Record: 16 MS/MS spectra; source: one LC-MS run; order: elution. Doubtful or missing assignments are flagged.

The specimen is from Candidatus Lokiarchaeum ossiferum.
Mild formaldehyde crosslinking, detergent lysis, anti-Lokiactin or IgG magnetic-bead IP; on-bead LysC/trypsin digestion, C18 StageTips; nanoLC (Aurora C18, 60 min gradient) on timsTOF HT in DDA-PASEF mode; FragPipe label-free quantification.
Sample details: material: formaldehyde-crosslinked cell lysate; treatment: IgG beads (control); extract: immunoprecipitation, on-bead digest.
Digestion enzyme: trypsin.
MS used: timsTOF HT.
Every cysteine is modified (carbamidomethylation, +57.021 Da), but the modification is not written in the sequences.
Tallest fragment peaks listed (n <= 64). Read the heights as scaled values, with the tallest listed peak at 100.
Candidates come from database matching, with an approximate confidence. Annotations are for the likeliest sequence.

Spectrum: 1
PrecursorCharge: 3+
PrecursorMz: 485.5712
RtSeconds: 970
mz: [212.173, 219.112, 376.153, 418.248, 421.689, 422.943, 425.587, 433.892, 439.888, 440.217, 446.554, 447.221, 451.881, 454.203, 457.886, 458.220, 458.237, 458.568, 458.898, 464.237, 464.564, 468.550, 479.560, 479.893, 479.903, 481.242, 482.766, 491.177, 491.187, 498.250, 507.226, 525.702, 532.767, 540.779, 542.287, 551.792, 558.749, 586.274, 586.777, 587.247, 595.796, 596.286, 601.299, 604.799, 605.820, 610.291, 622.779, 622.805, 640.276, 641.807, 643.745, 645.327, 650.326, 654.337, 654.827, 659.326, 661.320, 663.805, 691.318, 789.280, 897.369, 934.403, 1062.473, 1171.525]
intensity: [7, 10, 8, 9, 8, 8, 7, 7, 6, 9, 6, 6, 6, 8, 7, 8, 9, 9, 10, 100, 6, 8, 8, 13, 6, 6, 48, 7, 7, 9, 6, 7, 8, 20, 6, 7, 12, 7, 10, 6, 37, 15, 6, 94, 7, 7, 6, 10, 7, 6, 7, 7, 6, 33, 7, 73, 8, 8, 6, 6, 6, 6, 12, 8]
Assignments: 464.237 = precursor-CH4SO+++ | 604.799 = y10++ | 482.766 = y8++ | 595.796 = y10-H2O++ | 654.337 = y11++ | 596.286 = y10-NH3++ | 479.893 = precursor-NH3+++ | 219.112 = a2 | 418.248 = y7++ | 479.560 = precursor-H2O+++ | 376.153 = b3 | 491.177 = b4 | 645.327 = y11-H2O++
Peptide matches: {"M(+15.99)VEDEREGAFKK": "90%"}
Error: +3.2 ppm; Species: Candidatus Lokiarchaeum; Order not fixed by the main ion series: R6-K12

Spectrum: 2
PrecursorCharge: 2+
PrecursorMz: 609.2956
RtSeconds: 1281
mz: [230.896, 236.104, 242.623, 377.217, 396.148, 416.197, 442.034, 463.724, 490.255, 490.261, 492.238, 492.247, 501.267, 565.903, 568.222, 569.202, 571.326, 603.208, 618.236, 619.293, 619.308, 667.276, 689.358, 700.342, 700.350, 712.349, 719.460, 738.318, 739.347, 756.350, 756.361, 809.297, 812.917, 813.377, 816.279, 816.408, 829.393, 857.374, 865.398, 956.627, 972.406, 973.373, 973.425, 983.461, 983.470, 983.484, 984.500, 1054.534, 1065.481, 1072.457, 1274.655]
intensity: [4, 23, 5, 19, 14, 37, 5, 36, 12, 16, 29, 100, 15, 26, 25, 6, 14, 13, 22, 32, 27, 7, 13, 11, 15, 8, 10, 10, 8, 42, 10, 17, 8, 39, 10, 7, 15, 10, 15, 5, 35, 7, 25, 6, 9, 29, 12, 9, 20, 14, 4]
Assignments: 492.247 = y9++ | 756.350 = y6 | 813.377 = y7 | 463.724 = y8++ | 972.406 = b9 | 619.293 = y5 | 983.484 = y9 | 490.255 = y4 | 857.374 = b8 | 1054.534 = y10
Peptide matches: {"YAGIGHEEDVK": "99%"}
Error: +3.5 ppm; Species: Candidatus Lokiarchaeum; Order not fixed by the main ion series: V10-K11

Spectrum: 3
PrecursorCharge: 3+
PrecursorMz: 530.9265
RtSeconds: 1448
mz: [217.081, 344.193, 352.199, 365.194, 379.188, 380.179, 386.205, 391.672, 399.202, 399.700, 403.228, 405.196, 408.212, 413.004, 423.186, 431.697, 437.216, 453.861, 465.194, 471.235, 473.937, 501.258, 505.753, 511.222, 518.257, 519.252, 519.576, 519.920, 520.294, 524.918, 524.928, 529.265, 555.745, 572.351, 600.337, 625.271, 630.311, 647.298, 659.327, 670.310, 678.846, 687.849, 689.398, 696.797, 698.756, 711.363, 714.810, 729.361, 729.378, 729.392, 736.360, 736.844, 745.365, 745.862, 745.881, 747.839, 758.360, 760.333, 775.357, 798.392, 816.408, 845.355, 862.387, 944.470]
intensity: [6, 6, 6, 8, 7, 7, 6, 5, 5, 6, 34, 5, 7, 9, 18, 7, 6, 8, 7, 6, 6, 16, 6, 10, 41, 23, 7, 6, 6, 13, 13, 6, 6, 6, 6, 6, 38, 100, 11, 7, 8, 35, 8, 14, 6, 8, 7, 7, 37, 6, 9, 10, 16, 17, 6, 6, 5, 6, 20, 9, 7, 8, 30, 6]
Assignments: 647.298 = y5 | 518.257 = y4 | 630.311 = b6 | 729.378 = b7 | 687.849 = y12++ | 403.228 = y3 | 862.387 = y7 | 775.357 = y6 | 423.186 = y7-NH3++ | 745.862 = y13++ isotope | 501.258 = b5 | 745.365 = y13++ | 524.918 = precursor-H2O+++ | 659.327 = y11++ | 736.844 = y13-NH3++ | 736.360 = y13-H2O++ | 798.392 = b8-H2O | 711.363 = b7-H2O | 678.846 = y12-H2O++ | 845.355 = y7-NH3 | 365.194 = b7++ | 816.408 = b8 | 431.697 = y7++ | 399.700 = b8-H2O++ | 386.205 = y3-NH3 | 217.081 = b2 | 944.470 = b9
Peptide matches: {"TDGKVEVSQEDIDR": "99%"}
Error: +2.7 ppm; Species: Candidatus Lokiarchaeum; Order not fixed by the main ion series: K4-V5, I12-R14

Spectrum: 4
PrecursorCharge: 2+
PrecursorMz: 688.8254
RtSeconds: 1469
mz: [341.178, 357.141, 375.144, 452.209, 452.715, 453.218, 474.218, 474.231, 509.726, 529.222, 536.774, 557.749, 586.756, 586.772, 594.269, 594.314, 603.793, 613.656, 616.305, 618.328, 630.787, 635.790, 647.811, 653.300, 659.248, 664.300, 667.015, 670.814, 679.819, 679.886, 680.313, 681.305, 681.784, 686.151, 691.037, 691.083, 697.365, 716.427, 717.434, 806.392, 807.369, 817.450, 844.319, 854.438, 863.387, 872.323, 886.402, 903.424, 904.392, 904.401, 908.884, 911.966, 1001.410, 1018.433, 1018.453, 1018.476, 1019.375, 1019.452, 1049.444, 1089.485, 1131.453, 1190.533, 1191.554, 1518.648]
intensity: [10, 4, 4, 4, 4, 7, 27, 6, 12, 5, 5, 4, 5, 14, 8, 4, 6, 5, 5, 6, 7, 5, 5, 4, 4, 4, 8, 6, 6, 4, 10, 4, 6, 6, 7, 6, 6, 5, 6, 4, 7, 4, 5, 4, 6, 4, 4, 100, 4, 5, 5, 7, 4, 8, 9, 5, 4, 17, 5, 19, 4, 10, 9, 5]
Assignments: 903.424 = y8 | 474.218 = b5 | 1089.485 = y10 | 586.772 = y11-H2O++ | 509.726 = y9++ | 341.178 = b4-H2O | 1190.533 = y11 | 680.313 = precursor-NH3++ | 1018.453 = y9 | 630.787 = y12-NH3++ | 679.819 = precursor-H2O++ | 1001.410 = y9-NH3 | 1131.453 = b11 | 886.402 = y8-NH3 | 452.209 = y8++
Peptide matches: {"VSTADPGNEEMVK": "90%"}
Error: +5.3 ppm; Species: Candidatus Lokiarchaeum; Order not fixed by the main ion series: V1-S2, P6-M11, V12-K13

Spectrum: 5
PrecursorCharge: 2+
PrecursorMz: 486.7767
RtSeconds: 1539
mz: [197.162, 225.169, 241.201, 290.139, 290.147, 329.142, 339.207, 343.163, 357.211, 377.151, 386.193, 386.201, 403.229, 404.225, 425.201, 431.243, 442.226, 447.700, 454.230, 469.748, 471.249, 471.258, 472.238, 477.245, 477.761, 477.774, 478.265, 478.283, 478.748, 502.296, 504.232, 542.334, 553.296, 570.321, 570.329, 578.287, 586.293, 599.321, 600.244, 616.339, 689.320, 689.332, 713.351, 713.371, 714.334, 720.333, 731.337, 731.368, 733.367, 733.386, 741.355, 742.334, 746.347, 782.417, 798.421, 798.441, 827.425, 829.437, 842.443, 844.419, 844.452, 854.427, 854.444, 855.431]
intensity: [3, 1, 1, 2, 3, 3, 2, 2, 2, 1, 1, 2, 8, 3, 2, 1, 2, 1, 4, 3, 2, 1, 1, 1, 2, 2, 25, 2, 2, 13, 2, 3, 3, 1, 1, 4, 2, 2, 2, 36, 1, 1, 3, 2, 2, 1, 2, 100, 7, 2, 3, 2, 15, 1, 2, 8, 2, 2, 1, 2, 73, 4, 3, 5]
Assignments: 731.368 = y6 | 844.452 = y7 | 616.339 = y5 | 478.265 = precursor-NH3++ | 502.296 = y4 | 403.229 = y3 | 798.441 = b7 | 454.230 = b4-NH3 | 553.296 = b5-NH3 | 290.147 = y2 | 713.351 = y6-H2O | 357.211 = b3 | 714.334 = y6-NH3 | 477.774 = precursor-H2O++ | 599.321 = y5-NH3 | 827.425 = y7-NH3 | 386.201 = y3-NH3 | 339.207 = b3-H2O | 343.163 = LDN internal | 442.226 = LDNV internal | 570.321 = b5 | 471.258 = b4
Peptide matches: {"KLDNVLDR": "99%"}
Error: -1.2 ppm; Species: Candidatus Lokiarchaeum; Order not fixed by the main ion series: none

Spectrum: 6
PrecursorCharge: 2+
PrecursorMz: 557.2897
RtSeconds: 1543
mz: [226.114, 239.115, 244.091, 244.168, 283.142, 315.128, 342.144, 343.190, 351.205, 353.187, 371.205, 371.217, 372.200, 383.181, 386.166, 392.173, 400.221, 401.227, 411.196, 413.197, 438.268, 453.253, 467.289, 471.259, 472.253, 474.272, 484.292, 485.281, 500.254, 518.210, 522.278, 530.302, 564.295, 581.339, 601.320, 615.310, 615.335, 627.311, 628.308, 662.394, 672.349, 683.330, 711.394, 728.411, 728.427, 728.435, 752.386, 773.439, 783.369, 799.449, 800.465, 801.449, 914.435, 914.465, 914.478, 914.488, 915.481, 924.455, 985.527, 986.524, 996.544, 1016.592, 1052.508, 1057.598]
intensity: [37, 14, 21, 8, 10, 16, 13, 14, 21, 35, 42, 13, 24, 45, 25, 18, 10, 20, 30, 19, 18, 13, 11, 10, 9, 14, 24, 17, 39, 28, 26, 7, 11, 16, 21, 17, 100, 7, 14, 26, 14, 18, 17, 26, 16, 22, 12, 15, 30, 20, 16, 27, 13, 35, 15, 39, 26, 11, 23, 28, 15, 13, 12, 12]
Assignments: 615.335 = y5 | 371.205 = y3 | 353.187 = y3-H2O | 986.524 = y9 isotope | 728.411 = y6 | 386.166 = b5 | 484.292 = y4 | 985.527 = y9 | 244.091 = GAD internal | 799.449 = y7 | 711.394 = y6-NH3 | 315.128 = b4 | 914.478 = y8 | 400.221 = y7++
Peptide matches: {"AGADAIMIHSK": "99%"}
Error: +0.0 ppm; Species: Candidatus Lokiarchaeum; Order not fixed by the main ion series: A1-G2, H9-K11

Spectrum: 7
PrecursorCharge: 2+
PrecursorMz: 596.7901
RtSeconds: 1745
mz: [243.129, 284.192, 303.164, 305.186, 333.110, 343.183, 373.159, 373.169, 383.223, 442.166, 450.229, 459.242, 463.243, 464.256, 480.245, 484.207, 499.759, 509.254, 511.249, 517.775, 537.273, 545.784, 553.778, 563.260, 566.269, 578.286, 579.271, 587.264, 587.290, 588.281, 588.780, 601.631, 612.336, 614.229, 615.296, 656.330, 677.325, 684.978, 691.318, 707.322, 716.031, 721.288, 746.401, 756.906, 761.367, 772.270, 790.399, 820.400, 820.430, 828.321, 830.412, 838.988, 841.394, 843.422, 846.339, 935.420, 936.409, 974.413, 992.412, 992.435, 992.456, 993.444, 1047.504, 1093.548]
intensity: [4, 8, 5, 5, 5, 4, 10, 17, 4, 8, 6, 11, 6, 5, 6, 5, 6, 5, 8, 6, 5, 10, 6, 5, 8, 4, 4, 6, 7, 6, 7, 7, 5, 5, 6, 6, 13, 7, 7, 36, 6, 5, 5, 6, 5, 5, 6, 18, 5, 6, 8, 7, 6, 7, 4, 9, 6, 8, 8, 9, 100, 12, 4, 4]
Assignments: 992.456 = y10 | 707.322 = y7 | 820.400 = y8 | 373.169 = b4 | 935.420 = y9 | 588.780 = precursor-NH3++ isotope | 463.243 = y5 | 615.296 = b6 | 588.281 = precursor-NH3++ | 305.186 = y3 | 578.286 = y6
Peptide matches: {"SLGDLEDSAASK": "99%"}
Error: +3.1 ppm; Species: Candidatus Lokiarchaeum; Order not fixed by the main ion series: S1-L2, S8-A9, A10-K12

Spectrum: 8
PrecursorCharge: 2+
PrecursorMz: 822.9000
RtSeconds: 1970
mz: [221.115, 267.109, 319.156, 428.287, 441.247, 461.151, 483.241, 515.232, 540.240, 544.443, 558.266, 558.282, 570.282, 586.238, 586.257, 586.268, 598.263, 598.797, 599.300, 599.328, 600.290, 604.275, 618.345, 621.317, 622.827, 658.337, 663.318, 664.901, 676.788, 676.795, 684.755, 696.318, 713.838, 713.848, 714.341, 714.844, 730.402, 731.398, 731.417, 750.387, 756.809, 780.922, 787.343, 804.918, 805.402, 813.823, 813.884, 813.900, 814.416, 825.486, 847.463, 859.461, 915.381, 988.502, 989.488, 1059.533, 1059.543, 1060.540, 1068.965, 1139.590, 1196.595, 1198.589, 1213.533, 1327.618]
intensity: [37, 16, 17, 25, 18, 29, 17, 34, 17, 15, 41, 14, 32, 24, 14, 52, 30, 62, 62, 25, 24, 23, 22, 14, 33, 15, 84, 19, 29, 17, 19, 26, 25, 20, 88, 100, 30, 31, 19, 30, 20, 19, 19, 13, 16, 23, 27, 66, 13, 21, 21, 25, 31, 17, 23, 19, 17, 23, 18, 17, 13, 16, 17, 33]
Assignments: 663.318 = y12++ | 599.300 = y11++ isotope | 598.797 = y11++ | 558.266 = a5 | 915.381 = b8 | 730.402 = y7 | 598.263 = b11-H2O++ | 813.884 = precursor-H2O++ | 859.461 = y8 | 600.290 = y6-NH3 | 1060.540 = y10 isotope | 713.848 = y13++ | 1059.533 = y10 | 319.156 = y3 | 1213.533 = b11 | 988.502 = y9 | 586.257 = b5 | 1196.595 = y11
Peptide matches: {"AFTEHAEEINALGDK": "99%"}
Error: +3.8 ppm; Species: Candidatus Lokiarchaeum; Order not fixed by the main ion series: A1-F2, I9-A11, G13-K15

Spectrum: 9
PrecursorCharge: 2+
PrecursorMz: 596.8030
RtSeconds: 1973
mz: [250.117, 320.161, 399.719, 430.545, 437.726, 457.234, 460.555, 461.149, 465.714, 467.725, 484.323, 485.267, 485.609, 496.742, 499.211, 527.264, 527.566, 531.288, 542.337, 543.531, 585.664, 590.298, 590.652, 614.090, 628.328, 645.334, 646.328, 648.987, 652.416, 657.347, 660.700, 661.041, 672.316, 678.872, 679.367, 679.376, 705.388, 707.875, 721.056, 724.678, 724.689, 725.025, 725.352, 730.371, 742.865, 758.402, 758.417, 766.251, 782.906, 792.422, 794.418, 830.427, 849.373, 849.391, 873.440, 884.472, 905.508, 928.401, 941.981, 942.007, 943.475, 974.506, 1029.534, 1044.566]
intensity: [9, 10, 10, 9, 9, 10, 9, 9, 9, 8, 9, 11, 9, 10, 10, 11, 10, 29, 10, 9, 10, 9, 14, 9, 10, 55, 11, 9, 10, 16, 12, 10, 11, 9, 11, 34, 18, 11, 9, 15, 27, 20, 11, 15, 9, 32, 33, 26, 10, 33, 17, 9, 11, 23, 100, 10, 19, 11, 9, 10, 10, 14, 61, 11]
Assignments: 873.440 = y7 | 1029.534 = y9 | 645.334 = y5 | 758.417 = y6 | 531.288 = y4 | 320.161 = b3
Peptide matches: {"YGVDLNEQVR": "99%"}
Error: +2.6 ppm; Species: Candidatus Lokiarchaeum; Order not fixed by the main ion series: G2-V3, E7-R10

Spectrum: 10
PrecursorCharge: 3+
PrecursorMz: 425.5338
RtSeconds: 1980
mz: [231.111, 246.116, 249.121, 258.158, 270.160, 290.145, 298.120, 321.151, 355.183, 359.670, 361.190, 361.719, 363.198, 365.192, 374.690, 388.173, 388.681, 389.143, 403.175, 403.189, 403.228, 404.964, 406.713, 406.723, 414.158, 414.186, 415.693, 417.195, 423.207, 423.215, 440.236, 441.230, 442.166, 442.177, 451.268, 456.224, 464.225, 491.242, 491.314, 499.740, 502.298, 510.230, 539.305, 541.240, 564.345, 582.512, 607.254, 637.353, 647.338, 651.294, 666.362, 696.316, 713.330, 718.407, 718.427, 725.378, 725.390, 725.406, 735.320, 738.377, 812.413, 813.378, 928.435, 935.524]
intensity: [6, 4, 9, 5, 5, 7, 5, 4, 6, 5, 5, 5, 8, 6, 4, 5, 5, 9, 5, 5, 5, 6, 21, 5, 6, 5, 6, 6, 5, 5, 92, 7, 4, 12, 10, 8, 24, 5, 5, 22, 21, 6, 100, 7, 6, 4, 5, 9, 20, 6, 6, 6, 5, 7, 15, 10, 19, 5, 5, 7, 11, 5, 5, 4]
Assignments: 539.305 = y4 | 440.236 = y3 | 464.225 = y7++ | 499.740 = y8++ | 406.713 = y6++ | 812.413 = y6 | 725.378 = y5 | 249.121 = a2 | 389.143 = DSW internal | 363.198 = y5++ | 365.192 = VHQ internal | 270.160 = y4++ | 423.207 = y3-NH3 | 423.215 = WVH internal
Peptide matches: {"EFADSWVHQR": "99%"}
Error: -3.5 ppm; Species: Candidatus Lokiarchaeum; Order not fixed by the main ion series: E1-F2, H8-R10

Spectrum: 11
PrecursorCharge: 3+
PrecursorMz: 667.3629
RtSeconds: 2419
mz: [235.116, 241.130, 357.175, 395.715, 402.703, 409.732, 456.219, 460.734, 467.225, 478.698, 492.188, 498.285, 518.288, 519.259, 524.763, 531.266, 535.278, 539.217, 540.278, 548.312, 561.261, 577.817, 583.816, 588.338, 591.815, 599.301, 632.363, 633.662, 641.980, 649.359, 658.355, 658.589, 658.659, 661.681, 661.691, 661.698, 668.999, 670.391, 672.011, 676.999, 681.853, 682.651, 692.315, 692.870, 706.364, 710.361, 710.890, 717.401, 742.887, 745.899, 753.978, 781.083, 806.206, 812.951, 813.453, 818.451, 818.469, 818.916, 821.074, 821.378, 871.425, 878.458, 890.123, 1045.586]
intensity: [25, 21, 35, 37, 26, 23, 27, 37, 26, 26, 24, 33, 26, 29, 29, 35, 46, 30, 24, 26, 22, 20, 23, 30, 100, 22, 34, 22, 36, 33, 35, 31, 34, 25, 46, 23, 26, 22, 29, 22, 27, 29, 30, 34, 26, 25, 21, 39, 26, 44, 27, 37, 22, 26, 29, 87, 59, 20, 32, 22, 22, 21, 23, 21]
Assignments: 591.815 = b10++ | 818.451 = y7 | 661.691 = precursor-NH3+++ | 535.278 = b9++ | 717.401 = y6 | 357.175 = VEQ internal | 692.870 = y12-NH3++ | 706.364 = b12++ | 409.732 = y7++ | 1045.586 = y9
Peptide matches: {"REQGKVEQNITQLVMAR": "90%"}
Error: +1.8 ppm; Species: Candidatus Lokiarchaeum; Order not fixed by the main ion series: R1-Q8, L13-R17

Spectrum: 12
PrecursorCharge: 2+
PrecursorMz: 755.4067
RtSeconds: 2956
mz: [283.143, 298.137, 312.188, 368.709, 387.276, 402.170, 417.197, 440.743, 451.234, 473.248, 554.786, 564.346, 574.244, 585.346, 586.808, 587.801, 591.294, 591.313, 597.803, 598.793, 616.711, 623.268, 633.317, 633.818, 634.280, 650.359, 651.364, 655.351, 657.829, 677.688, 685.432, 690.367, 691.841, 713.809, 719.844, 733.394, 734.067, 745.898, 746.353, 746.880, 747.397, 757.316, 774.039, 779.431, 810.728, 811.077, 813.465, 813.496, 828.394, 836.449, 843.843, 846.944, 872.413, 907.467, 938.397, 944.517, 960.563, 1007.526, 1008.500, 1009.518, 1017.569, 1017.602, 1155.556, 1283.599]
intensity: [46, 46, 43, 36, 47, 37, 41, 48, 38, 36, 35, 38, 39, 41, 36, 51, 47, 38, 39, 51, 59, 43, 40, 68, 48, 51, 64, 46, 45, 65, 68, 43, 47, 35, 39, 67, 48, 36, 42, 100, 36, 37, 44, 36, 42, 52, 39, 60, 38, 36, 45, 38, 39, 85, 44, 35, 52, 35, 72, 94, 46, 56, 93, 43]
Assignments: 746.880 = precursor-NH3++ | 1155.556 = y9 | 907.467 = y7 | 1008.500 = y8 | 633.818 = y10-NH3++ | 650.359 = y5 | 585.346 = b5-H2O | 633.317 = y10-H2O++
Peptide matches: {"ILQFTQESIQFR": "90%"}
Error: +0.1 ppm; Species: Candidatus Lokiarchaeum; Order not fixed by the main ion series: I1-Q3, Q6-E7, S8-R12

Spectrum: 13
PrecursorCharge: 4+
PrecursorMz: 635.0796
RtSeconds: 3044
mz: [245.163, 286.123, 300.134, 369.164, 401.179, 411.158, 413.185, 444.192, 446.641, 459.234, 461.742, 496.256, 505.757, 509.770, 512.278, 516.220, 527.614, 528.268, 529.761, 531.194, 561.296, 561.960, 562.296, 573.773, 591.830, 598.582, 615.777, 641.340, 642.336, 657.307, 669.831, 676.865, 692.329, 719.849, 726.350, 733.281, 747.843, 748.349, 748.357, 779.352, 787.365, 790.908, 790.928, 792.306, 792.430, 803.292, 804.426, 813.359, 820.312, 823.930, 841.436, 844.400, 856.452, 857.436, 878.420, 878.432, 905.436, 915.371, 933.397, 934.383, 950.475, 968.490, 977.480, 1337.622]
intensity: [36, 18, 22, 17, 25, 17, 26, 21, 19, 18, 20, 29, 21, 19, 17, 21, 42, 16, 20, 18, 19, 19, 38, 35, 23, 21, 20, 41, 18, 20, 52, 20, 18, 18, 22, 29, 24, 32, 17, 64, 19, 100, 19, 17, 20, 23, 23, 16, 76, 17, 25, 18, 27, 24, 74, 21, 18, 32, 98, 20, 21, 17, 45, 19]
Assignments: 790.908 = y16++ | 527.614 = y16+++ | 641.340 = y13++ | 856.452 = b8 | 841.436 = y17++ | 726.350 = b7-NH3 | 950.475 = y10-H2O | 676.865 = y14++ | 561.296 = y17+++ | 968.490 = y10
Peptide matches: {"EKADELGLTPMATIVSHASAGVDPK": "60%"}

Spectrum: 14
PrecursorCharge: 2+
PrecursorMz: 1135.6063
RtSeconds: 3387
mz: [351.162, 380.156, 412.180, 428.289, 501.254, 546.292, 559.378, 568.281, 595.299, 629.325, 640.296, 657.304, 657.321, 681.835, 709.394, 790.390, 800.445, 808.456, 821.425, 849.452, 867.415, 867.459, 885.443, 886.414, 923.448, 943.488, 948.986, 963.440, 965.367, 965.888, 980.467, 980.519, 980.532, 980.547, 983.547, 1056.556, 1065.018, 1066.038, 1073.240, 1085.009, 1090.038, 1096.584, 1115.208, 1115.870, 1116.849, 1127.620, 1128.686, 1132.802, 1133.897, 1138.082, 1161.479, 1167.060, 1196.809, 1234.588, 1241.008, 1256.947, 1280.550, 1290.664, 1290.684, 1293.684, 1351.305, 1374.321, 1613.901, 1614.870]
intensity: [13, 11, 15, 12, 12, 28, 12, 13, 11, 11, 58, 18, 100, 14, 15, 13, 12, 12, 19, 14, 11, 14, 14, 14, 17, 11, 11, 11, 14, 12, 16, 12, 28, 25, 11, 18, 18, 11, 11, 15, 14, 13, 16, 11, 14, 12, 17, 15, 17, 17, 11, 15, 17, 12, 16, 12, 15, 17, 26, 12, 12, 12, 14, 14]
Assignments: 657.321 = b7 | 640.296 = b7-NH3 | 546.292 = y5 | 980.547 = b10 | 821.425 = y7 | 1056.556 = y20++ | 1290.664 = y12 | 849.452 = b9-H2O | 1613.901 = y15 | 867.459 = b9 | 568.281 = b6-H2O | 629.325 = a7
Peptide matches: {"GTIAENAPIIPTSAIFQANVDK": "90%"}
Error: +1.2 ppm; Species: Candidatus Lokiarchaeum; Order not fixed by the main ion series: G1-T2, I3-A7, P8-I9, P11-I15, F16-Q17, A18-K22

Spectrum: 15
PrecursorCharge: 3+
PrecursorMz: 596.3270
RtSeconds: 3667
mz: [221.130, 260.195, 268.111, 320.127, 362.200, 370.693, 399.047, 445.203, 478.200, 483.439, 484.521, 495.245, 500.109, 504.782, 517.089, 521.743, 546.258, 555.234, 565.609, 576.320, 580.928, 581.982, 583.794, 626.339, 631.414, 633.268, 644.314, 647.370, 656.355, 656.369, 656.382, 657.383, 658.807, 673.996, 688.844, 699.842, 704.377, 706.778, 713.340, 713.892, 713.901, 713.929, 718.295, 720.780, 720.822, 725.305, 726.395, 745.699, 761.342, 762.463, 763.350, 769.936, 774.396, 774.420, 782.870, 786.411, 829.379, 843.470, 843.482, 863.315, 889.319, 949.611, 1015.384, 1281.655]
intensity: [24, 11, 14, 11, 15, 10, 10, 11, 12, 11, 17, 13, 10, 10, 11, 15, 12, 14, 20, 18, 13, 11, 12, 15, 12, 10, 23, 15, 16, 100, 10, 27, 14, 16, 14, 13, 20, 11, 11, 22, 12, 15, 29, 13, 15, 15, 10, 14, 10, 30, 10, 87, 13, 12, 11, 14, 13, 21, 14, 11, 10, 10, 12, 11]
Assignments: 656.369 = y11++ | 769.936 = y13++ | 762.463 = y6 | 221.130 = a2 | 843.470 = y14++ | 704.377 = y12-H2O++ | 362.200 = b3 | 647.370 = y11-H2O++ | 478.200 = NPEH internal | 260.195 = y2
Peptide matches: {"TFLNPEHSVFELIIK": "90%"}
Error: -4.1 ppm; Species: Candidatus Lokiarchaeum; Order not fixed by the main ion series: P5-V9, F10-I13, I14-K15

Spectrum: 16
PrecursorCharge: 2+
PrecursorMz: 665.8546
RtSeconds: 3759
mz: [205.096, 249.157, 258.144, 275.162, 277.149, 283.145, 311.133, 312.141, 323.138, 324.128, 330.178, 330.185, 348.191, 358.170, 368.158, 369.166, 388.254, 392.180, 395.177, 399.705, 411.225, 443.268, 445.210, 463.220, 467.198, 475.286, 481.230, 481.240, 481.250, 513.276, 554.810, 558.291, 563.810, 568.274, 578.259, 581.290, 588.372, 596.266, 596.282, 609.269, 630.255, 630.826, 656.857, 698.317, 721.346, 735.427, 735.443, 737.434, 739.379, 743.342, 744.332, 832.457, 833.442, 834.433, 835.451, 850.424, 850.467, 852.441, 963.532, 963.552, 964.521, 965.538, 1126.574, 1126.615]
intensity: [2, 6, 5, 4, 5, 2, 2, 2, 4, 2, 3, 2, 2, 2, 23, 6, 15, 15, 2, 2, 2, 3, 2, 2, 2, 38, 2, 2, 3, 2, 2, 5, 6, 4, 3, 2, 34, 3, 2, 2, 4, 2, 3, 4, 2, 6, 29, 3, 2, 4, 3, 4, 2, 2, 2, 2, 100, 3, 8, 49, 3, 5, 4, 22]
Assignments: 850.467 = y7 | 963.552 = y8 | 475.286 = y4 | 588.372 = y5 | 735.443 = y6 | 368.158 = b3 | 1126.615 = y9 | 392.180 = YLD internal | 388.254 = y3 | 563.810 = y9++ | 258.144 = y2-NH3 | 568.274 = a5 | 743.342 = b6 | 832.457 = y7-H2O | 656.857 = precursor-H2O++ | 578.259 = b5-H2O | 596.266 = b5 | 330.178 = FLS-H2O internal | 833.442 = y7-NH3 | 463.220 = DFLS internal | 481.240 = b4 | 554.810 = y9-H2O++ | 205.096 = b2 | 348.191 = FLS internal
Peptide matches: {"GFYLDFLSLQK": "99%"}
Error: -1.7 ppm; Species: Candidatus Lokiarchaeum; Order not fixed by the main ion series: G1-F2, L9-K11